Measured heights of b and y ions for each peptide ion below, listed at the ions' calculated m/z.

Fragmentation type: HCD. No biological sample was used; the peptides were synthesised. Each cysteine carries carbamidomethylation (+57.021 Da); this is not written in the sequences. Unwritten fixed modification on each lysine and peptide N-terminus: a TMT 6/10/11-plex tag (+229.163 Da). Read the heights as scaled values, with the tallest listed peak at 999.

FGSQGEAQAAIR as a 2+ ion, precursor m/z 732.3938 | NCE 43
175.119 999 y1
288.203 110 y2
359.240 130 y3
377.239 310 b1
430.277 140 y4
521.292 270 b3
558.336 70 y5
629.373 360 y6
649.351 300 b4
706.372 360 b5
758.416 40 y7
815.437 130 y8
835.415 599 b6
906.452 290 b7
943.496 70 y9
1030.528 90 y10
1034.510 180 b8
1087.549 250 y11
1105.548 100 b9
1176.585 60 b10

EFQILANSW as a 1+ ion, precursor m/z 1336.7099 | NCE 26
359.213 80 b1
506.281 90 b2
634.340 460 b3
747.424 819 b4
831.436 10 y7
860.508 999 b5
931.545 929 b6
978.504 20 y8
1045.588 619 b7
1132.620 539 b8

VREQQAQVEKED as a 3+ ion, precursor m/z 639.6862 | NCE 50
134.045 132 y1
243.174 361 b2(2+)
307.695 277 b3(2+)
329.239 831 b1
371.724 421 b4(2+)
435.753 722 b5(2+)
471.272 541 b6(2+)
485.340 193 b2
535.301 999 b7(2+)
584.835 84 b8(2+)
614.382 855 b3
620.345 493 y3
649.357 72 b9(2+)
742.441 445 b4
749.388 397 y4
848.456 169 y5
870.500 253 b5
941.537 289 b6
1069.595 205 b7
1297.706 84 b9

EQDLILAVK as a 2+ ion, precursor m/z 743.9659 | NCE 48
359.213 310 b1
376.276 300 y1
475.344 130 y2
487.271 130 b2
546.381 120 y3
602.298 999 b3
659.465 80 y4
715.382 370 b4
772.549 30 y5
828.466 180 b5
885.633 10 y6
941.551 80 b6
1012.588 30 b7

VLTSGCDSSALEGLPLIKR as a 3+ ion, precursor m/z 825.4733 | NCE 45
175.119 538 y1
329.239 999 b1
428.303 205 y5(2+)
442.323 666 b2
513.355 102 y7(2+)
532.377 128 y2
543.370 589 b3
630.402 384 b4
645.461 51 y3
687.424 410 b5
758.545 26 y4
847.455 154 b6
855.598 410 y5
962.481 282 b7
968.682 26 y6
1025.703 205 y7
1049.513 77 b8
1154.746 128 y8
1207.583 77 b10
1267.830 77 y9
1338.867 51 y10
1425.899 26 y11
1512.931 26 y12

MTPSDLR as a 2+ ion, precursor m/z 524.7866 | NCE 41
175.119 320 y1
288.203 999 y2
361.211 190 b1
462.258 210 b2
587.315 40 y5
646.343 40 b4
688.362 20 y6
761.370 310 b5

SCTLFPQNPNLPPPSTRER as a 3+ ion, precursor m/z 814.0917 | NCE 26
175.119 150 y1
304.162 10 y2
317.202 40 b1
373.201 50 y6(2+)
421.728 130 y7(2+)
470.254 509 y8(2+)
477.233 30 b2
526.796 40 y9(2+)
578.281 100 b3
632.344 210 y11(2+)
648.342 10 y5
689.365 60 y12(2+)
691.365 390 b4
745.395 50 y6
801.921 120 y14(2+)
838.433 999 b5
842.448 140 y7
875.455 30 y15(2+)
931.997 30 y16(2+)
939.501 569 y8
982.521 30 y17(2+)
1052.585 40 y9
1062.536 40 y18(2+)
1063.544 210 b7
1133.578 90 b18(2+)
1166.628 20 y10
1177.587 280 b8
1263.680 80 y11
1377.723 20 y12
1388.683 50 b10
1501.767 50 b11

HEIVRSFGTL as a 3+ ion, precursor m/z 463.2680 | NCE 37
132.102 719 y1
184.118 120 b1(2+)
233.150 160 y2
248.639 130 b2(2+)
305.182 90 b3(2+)
354.716 40 b4(2+)
367.229 579 b1
432.766 300 b5(2+)
476.282 240 b6(2+)
496.272 559 b2
549.817 310 b7(2+)
578.327 999 b8(2+)
609.356 260 b3
628.851 130 b9(2+)
680.373 60 y6
708.424 120 b4
779.441 150 y7
892.525 40 y8
1021.568 20 y9

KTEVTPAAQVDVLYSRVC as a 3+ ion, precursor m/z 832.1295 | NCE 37
179.048 80 y1
278.117 50 y2
294.218 50 b1(2+)
344.742 40 b2(2+)
409.263 999 b3(2+)
434.218 60 y3
458.797 539 b4(2+)
509.321 989 b5(2+)
521.250 140 y4
557.847 180 b6(2+)
587.428 100 b1
593.366 929 b7(2+)
628.884 549 b8(2+)
684.313 330 y5
692.914 569 b9(2+)
739.377 50 y13(2+)
742.448 120 b10(2+)
797.397 519 y6
799.961 490 b11(2+)
817.518 260 b3
849.496 80 b12(2+)
896.466 709 y7
916.587 270 b4
1011.493 779 y8
1017.634 380 b5
1110.561 440 y9
1185.724 70 b7
1238.620 200 y10
1256.761 120 b8
1309.657 210 y11
1380.694 130 y12
1477.747 190 y13
1578.794 40 y14

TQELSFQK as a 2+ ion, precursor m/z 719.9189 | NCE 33
331.218 599 b1
376.276 799 y1
459.276 400 b2
504.334 400 y2
588.319 999 b3
651.403 400 y3
701.403 599 b4
738.435 799 y4
788.435 400 b5
851.519 400 y5
980.561 200 y6
1063.562 200 b7
1108.620 200 y7

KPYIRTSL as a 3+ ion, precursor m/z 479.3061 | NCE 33
132.102 90 y1
219.134 110 y2
294.218 999 b1(2+)
320.182 20 y3
342.744 10 b2(2+)
424.276 270 b3(2+)
425.245 70 y7(2+)
476.283 20 y4
480.818 240 b4(2+)
587.428 70 b1
589.367 60 y5
752.430 50 y6
849.483 639 y7

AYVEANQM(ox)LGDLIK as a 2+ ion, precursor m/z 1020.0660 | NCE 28
301.207 294 b1
376.276 999 y1
464.271 353 b2
489.360 294 y2
563.339 470 b3
602.444 764 y3
692.382 470 b4
717.471 59 y4
763.419 294 b5
774.492 235 y5
877.462 176 b6
887.576 176 y6
1005.520 176 b7
1034.612 59 y7
1152.556 59 b8
1276.713 59 y9
1347.750 59 y10
1437.688 118 b11